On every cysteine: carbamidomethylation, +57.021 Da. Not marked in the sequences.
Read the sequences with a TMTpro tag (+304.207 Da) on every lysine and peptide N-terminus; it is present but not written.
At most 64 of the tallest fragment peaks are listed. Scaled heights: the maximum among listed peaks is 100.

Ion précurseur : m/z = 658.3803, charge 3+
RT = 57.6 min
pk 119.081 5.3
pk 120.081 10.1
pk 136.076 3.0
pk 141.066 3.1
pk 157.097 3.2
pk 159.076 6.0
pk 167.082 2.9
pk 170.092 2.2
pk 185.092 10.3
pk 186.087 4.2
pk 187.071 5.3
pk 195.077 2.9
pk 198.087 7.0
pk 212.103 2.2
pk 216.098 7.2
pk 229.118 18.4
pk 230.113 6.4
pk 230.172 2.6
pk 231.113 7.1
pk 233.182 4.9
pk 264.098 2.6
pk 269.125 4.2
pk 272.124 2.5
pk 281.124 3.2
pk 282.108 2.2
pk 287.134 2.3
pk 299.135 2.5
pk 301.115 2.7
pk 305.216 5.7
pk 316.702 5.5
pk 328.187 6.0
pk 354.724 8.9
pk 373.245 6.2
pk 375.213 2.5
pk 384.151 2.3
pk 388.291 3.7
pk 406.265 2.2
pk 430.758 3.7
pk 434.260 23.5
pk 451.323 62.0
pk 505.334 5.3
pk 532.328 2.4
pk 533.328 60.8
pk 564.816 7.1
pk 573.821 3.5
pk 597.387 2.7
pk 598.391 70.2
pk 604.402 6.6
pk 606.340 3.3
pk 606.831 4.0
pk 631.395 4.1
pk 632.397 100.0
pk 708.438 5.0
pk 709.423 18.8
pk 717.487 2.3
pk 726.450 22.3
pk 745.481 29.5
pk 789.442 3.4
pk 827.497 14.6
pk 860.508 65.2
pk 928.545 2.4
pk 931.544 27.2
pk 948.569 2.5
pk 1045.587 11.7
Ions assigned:
- y1 +K, 451.323
- y2 +F, 598.391
- y3 +Q, 726.450
- y4 +T, 827.497
- y5 +T, 928.545
- b1 +E, 434.260
- b2 +V, 533.328
- b3 +V, 632.397
- b4 +L, 745.481
- b5 +D, 860.508
- b6 +A, 931.544
- b7 +N, 1045.587
- y3-H2O, 708.438
- y3-NH3, 709.423
- a1, 406.265
- a2, 505.334
- a3, 604.402
- a4, 717.487
- DA-CO internal, 159.076
- AN internal, 186.087
- DA internal, 187.071
- NT-H2O internal, 198.087
- TQ-H2O internal, 212.103
- NT internal, 216.098
- LD internal, 229.118
- TQ internal, 230.113
- ANT-H2O internal, 269.125
- ANT internal, 287.134
- DAN internal, 301.115
- VLD internal, 328.187
- imm F, 120.081
- whole tag, 305.216
Hits:
1) EVVLDANTTQFK (99%)
Molecular formula: C76[13C]14H147N17[15N]4O27 | Error: +3.3 ppm | Explained intensity: 83% | Bond coverage: 11 of 11 | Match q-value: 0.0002 | Protein's organism: Homo sapiens | Precursor neutral mass: 1972.119 Da | Order not fixed by the main ion series: none

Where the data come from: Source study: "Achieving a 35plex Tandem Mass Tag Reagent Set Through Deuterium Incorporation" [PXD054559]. The sample under study is from Homo sapiens. The sample: material: cells. Protease: trypsin. Acquired with HCD fragmentation.